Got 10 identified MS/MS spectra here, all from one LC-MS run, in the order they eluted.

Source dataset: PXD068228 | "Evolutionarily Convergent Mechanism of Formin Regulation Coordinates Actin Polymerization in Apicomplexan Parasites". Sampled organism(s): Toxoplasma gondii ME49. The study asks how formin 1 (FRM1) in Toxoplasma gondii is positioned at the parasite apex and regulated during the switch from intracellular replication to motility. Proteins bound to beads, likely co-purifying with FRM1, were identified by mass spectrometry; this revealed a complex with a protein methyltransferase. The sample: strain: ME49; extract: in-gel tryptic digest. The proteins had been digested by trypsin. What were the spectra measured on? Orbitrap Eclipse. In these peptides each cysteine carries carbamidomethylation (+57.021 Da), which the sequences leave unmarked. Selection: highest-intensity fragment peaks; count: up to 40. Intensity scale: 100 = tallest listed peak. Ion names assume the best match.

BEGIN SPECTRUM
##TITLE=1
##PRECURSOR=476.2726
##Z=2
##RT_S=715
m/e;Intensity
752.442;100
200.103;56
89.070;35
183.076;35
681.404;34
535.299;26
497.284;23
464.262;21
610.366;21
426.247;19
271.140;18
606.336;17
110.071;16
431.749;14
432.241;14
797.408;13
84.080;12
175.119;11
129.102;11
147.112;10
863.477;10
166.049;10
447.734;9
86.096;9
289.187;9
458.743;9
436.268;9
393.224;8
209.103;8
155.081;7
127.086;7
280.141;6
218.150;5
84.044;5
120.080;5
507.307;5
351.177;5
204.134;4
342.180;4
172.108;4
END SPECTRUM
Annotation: 84.044 is immonium Q-NH3, 84.080 is immonium K-NH3, 86.096 is immonium L/I, 110.071 is immonium H, 129.102 is y1-H2O, 147.112 is y1, 172.108 is a2, 183.076 is b2-NH3, 200.103 is b2, 209.103 is int AH, 218.150 is y2, 271.140 is b3, 280.141 is int AHA, 289.187 is y3, 342.180 is b4, 351.177 is int AHAA, 393.224 is int ALAH, 426.247 is y4, 432.241 is y9-NH3^2, 497.284 is y5, 610.366 is y6, 681.404 is y7, 752.442 is y8, 863.477 is y9-NH3
Best match: AQAALAHAAK
Conf.: confident
Lower-ranked matches: none
Mods: none
Calculated mass: 950.5298 Da
Cleavages seen: 8 of 9
From protein: Trichohyalin (TGME49_225200, S8EXC3)
Order not fixed by the main ion series: A1-Q2

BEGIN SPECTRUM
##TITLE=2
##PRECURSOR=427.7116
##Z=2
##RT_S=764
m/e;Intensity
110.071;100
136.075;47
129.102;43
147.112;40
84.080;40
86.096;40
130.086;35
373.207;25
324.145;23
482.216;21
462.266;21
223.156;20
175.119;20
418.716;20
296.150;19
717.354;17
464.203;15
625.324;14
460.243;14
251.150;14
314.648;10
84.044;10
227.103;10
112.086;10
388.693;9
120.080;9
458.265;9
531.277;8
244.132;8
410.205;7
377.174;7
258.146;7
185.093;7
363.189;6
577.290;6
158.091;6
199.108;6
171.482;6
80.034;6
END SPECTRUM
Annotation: 84.044 is immonium E-H2O, 84.080 is immonium K-NH3, 110.071 is immonium H, 129.102 is y1-H2O, 130.086 is y1-NH3, 147.112 is y1, 185.093 is int SP, 199.108 is int PE-CO, 227.103 is int PE, 258.146 is y2-H2O, 296.150 is a2, 324.145 is b2, 373.207 is y3, 377.174 is b3-H2O, 460.243 is y4, 464.203 is b4-H2O, 482.216 is b4, 531.277 is y5, 717.354 is y6
Best match: HWASPEK
Conf.: confident
Lower-ranked matches: none
Mods: none
Calculated mass: 853.4083 Da
Cleavages seen: 5 of 6
From protein: Uncharacterized protein (TGME49_229640, S8F075)
Order not fixed by the main ion series: P5-E6

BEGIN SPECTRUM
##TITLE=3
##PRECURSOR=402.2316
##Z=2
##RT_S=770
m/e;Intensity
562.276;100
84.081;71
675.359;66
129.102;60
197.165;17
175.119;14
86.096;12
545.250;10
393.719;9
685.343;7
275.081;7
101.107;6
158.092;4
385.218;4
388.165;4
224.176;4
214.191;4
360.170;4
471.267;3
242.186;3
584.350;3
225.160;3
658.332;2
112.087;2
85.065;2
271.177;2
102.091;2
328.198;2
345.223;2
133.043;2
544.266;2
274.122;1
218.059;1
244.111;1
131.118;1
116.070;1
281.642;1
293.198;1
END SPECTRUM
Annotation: 84.081 is immonium K-NH3, 86.096 is immonium L/I, 101.107 is a1, 112.087 is immonium R-NH3, 133.043 is immonium C(cam), 158.092 is y1-NH3, 175.119 is y1, 214.191 is a2, 218.059 is int CG, 224.176 is b2-H2O, 225.160 is b2-NH3, 242.186 is b2, 271.177 is y2-NH3, 274.122 is int IC, 275.081 is int CGG, 281.642 is y5^2, 328.198 is y3-NH3, 345.223 is y3, 385.218 is y4-NH3, 388.165 is int ICGG, 393.719 is p-NH3^2, 545.250 is y5-NH3, 562.276 is y5, 658.332 is y6-NH3, 675.359 is y6
Best match: KICGGLR
Conf.: confident
Lower-ranked matches: none
Mods: only the fixed ones
Calculated mass: 802.4483 Da
Cleavages seen: 4 of 6
From protein: Ribosomal protein L15 (RPL15, A0A125YX57)
Order not fixed by the main ion series: C3-G4, G5-L6

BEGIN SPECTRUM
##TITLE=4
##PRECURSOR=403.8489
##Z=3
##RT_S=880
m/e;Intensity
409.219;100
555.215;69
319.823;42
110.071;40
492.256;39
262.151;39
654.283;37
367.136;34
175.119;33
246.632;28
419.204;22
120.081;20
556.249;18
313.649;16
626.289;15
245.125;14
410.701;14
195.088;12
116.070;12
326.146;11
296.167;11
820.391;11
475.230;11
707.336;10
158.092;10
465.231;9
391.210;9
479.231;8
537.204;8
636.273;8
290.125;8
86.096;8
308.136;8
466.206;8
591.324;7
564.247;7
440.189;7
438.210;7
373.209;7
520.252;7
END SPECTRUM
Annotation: 110.071 is immonium H, 120.081 is immonium F, 158.092 is y1-NH3, 175.119 is y1, 195.088 is int HG, 245.125 is y2-NH3, 262.151 is y2, 308.136 is b3-H2O, 326.146 is b3, 367.136 is int HGGD, 391.210 is y3-H2O, 409.219 is y3, 440.189 is b5, 492.256 is y4-CH4SO, 537.204 is b6-H2O, 555.215 is b6, 556.249 is y4, 591.324 is y5-CH4SO, 626.289 is a7, 636.273 is b7-H2O, 654.283 is b7, 820.391 is y8-CH4SO
Best match: STHGGDVM[Oxidation]FSR
Conf.: confident
Lower-ranked matches: none
Mods: oxidation on M8
Calculated mass: 1208.5244 Da
Cleavages seen: 7 of 10
From protein: Uncharacterized protein (TGME49_309600, A0A125YR84)
Order not fixed by the main ion series: S1-H3

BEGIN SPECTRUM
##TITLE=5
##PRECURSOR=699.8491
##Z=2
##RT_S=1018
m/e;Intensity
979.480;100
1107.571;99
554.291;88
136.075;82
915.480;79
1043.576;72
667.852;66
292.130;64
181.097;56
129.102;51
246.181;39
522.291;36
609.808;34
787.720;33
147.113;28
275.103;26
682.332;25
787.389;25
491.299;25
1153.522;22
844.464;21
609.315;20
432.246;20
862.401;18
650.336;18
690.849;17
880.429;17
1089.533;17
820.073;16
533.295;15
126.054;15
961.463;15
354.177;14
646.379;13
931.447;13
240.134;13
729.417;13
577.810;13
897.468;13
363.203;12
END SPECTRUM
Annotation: 129.102 is y1-H2O, 136.075 is immonium Y, 147.113 is y1, 246.181 is y2, 275.103 is b2-NH3, 292.130 is b2, 432.246 is y4, 522.291 is y10-CH4SO^2, 533.295 is y5, 554.291 is y10^2, 609.315 is y11-H2O^2, 609.808 is y11-NH3^2, 646.379 is y6, 667.852 is p-CH4SO^2, 690.849 is p-H2O^2, 729.417 is y7-CH4SO, 915.480 is y9-CH4SO, 961.463 is y9-H2O, 979.480 is y9, 1043.576 is y10-CH4SO, 1107.571 is y10, 1153.522 is b10
Best match: YQKGEM[Oxidation]LTGEVK
Conf.: confident
Lower-ranked matches: none
Mods: oxidation on M6
Calculated mass: 1397.6861 Da
Cleavages seen: 7 of 11
From protein: Tryptophan--tRNA ligase, cytoplasmic (TGME49_288360, A0A125YPR4)
Order not fixed by the main ion series: Y1-Q2, G4-M6, G9-E10

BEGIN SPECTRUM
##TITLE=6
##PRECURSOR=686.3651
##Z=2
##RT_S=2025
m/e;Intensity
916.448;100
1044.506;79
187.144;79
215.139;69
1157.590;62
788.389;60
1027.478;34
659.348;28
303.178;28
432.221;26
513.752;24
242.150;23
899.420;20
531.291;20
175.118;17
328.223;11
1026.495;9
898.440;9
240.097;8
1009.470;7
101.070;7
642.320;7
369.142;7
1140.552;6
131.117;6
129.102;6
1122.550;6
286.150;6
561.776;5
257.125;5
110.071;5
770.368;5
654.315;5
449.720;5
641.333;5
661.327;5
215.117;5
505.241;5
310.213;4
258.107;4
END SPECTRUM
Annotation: 101.070 is immonium Q, 175.118 is y1, 187.144 is a2, 215.139 is b2, 240.097 is int QE-H2O, 242.150 is int LQ, 257.125 is int QQ, 258.107 is int QE, 286.150 is y2-NH3, 303.178 is y2, 310.213 is b3-H2O, 328.223 is b3, 432.221 is y3, 449.720 is y7-H2O^2, 513.752 is y8-H2O^2, 531.291 is y4, 641.333 is y5-H2O, 642.320 is y5-NH3, 659.348 is y5, 788.389 is y6, 898.440 is y7-H2O, 899.420 is y7-NH3, 916.448 is y7, 1026.495 is y8-H2O, 1027.478 is y8-NH3, 1044.506 is y8, 1157.590 is y9
Best match: TLLQQEQVEQR
Conf.: confident
Lower-ranked matches: none
Mods: none
Calculated mass: 1370.7154 Da
Cleavages seen: 9 of 10
From protein: HEAT repeat-containing protein (TGME49_231600, A0A125YHR2)
Order not fixed by the main ion series: T1-L2

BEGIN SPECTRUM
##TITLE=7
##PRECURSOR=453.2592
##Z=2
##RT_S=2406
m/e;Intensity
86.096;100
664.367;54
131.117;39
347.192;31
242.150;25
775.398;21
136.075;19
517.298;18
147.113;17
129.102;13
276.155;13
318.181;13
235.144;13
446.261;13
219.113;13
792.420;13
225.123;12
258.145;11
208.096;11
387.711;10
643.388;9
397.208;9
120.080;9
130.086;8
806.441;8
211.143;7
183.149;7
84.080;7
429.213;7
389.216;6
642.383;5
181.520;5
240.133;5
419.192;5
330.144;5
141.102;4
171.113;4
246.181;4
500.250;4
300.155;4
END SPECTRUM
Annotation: 84.080 is immonium K-NH3, 86.096 is immonium L/I, 120.080 is immonium F, 129.102 is y1-H2O, 130.086 is y1-NH3, 147.113 is y1, 171.113 is int AV, 219.113 is int FA, 225.123 is b2-NH3, 242.150 is b2, 258.145 is y2-H2O, 276.155 is y2, 300.155 is int VAE, 318.181 is int FAV, 347.192 is y3, 387.711 is y7-H2O^2, 389.216 is b3, 446.261 is y4, 517.298 is y5, 664.367 is y6, 775.398 is y7-NH3, 792.420 is y7
Best match: LQFAVAEK
Conf.: confident
Lower-ranked matches: none
Mods: none
Calculated mass: 904.5018 Da
Cleavages seen: 7 of 7
From protein: Eukaryotic initiation factor-3, subunit 5, putative (TGME49_228190, A0A125YGE0)
Order not fixed by the main ion series: none

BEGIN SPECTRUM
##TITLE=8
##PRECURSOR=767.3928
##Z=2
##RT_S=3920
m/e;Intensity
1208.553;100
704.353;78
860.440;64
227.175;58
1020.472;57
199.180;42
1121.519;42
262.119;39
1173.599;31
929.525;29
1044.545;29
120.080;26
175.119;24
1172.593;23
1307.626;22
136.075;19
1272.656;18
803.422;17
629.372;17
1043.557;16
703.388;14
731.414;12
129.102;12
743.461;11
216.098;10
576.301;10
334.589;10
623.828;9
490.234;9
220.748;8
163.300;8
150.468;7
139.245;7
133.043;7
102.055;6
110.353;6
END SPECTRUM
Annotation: 133.043 is immonium C(cam), 175.119 is y1, 199.180 is a2, 227.175 is b2, 704.353 is y8, 803.422 is y9, 860.440 is y10, 1020.472 is y11, 1121.519 is y12, 1208.553 is y13, 1307.626 is y14
Best match: LLVSTCGVGAMAAGAR
Conf.: probable
Lower-ranked matches: none
Mods: only the fixed ones
Calculated mass: 1532.7803 Da
Cleavages seen: 8 of 15
From protein: WD domain, G-beta repeat-containing protein (TGME49_311400, S8GCI0)
Order not fixed by the main ion series: G9-A15

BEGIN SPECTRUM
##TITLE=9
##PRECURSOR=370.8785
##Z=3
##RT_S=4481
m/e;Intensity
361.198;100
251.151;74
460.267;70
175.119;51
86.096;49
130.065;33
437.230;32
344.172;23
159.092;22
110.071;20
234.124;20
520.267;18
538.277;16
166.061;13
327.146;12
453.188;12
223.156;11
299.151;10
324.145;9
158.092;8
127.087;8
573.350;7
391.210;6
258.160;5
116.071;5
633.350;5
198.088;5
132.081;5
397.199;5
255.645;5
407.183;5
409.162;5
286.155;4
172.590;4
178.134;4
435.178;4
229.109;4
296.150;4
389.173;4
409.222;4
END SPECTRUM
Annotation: 86.096 is immonium L/I, 110.071 is immonium H, 158.092 is y1-NH3, 159.092 is immonium W, 172.590 is y2-NH3^2, 175.119 is y1, 223.156 is a2, 251.151 is b2, 258.160 is int VW-CO, 286.155 is int VW, 296.150 is int HW-CO, 324.145 is int HW, 344.172 is y2-NH3, 361.198 is y2, 437.230 is b3, 460.267 is y3, 520.267 is b4-H2O, 538.277 is b4, 573.350 is y4, 633.350 is b5-H2O
Best match: LHWTLVWR
Conf.: confident
Lower-ranked matches: none
Mods: none
Calculated mass: 1109.6134 Da
Cleavages seen: 6 of 7
From protein: Ribosomal protein RPL24 (TGRH88_028180, A0A7J6K9H7)
Order not fixed by the main ion series: L1-H2

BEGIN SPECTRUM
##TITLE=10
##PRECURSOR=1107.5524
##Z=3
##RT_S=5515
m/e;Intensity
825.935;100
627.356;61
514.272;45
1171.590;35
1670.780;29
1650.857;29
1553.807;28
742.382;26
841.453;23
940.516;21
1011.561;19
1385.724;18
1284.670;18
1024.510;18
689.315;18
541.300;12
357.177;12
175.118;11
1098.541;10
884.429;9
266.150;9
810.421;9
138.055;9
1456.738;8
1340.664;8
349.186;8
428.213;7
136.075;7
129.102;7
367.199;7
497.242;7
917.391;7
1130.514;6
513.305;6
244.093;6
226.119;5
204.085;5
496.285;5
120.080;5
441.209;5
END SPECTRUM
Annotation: 175.118 is y1, 226.119 is int PQ, 244.093 is int DQ, 266.150 is int PPA, 357.177 is int LDQ, 367.199 is int PPAT, 428.213 is b4, 497.242 is y4-NH3, 513.305 is a5, 514.272 is y4, 541.300 is b5, 627.356 is y5, 742.382 is y6, 825.935 is y15^2, 841.453 is y7, 884.429 is b8, 940.516 is y8, 1011.561 is y9, 1171.590 is y10, 1284.670 is y11, 1340.664 is b13, 1385.724 is y12, 1553.807 is y14, 1650.857 is y15, 1670.780 is b16
Best match: ALDQLVDEGKEAADTNPPATLCAVVDLPQNR
Conf.: confident
Lower-ranked matches: none
Mods: only the fixed ones
Calculated mass: 3319.6354 Da
Cleavages seen: 16 of 30
From protein: Uncharacterized protein (TGME49_209600, A0A125YSN3)
Order not fixed by the main ion series: A1-Q4, V6-E8, G9-A13, D14-N16, P18-A19, P28-N30